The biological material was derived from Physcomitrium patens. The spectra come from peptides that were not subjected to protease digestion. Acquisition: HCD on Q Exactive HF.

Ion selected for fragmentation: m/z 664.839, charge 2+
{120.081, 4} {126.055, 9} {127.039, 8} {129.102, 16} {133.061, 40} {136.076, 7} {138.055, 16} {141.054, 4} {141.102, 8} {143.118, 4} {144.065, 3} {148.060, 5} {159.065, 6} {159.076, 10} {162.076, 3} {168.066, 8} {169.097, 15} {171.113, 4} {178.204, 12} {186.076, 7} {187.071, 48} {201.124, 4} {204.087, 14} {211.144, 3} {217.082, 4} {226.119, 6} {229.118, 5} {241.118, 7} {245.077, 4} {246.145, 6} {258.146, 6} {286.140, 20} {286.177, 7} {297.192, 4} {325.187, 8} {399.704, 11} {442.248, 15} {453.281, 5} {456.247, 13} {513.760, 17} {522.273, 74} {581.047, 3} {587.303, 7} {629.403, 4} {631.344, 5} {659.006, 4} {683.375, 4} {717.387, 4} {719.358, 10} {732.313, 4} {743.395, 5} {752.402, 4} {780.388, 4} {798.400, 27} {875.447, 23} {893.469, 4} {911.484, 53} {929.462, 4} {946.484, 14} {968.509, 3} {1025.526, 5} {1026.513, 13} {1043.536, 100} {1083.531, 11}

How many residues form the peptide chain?
It contains 13 residues.

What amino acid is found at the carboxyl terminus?
It is asparagine (N).

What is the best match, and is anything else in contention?
#1 DAVPAGVKTEDIN [99%]

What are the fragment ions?
y_1	133.061
int(PA-CO)	141.102
int(AV-CO)	143.118
a_2	159.076
int(PA)	169.097
int(AV)	171.113
b_2	187.071
int(ED-CO)	217.082
int(PAG)	226.119
y_2-NH3	229.118
int(ED)	245.077
y_2	246.145
a_3	258.146
b_3	286.140
int(VPAG)	325.187
int(PAGVK)	453.281
y_10-NH3^2	513.760
y_10^2	522.273
y_6	719.358
y_8	875.447
y_9-NH3	929.462
y_9	946.484
b_10	968.509
y_10-H2O	1025.526
y_10-NH3	1026.513
y_10	1043.536
b_11	1083.531

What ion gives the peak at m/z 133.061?
The ion y_1 accounts for m/z 133.061: the last residue (N), charge 1+.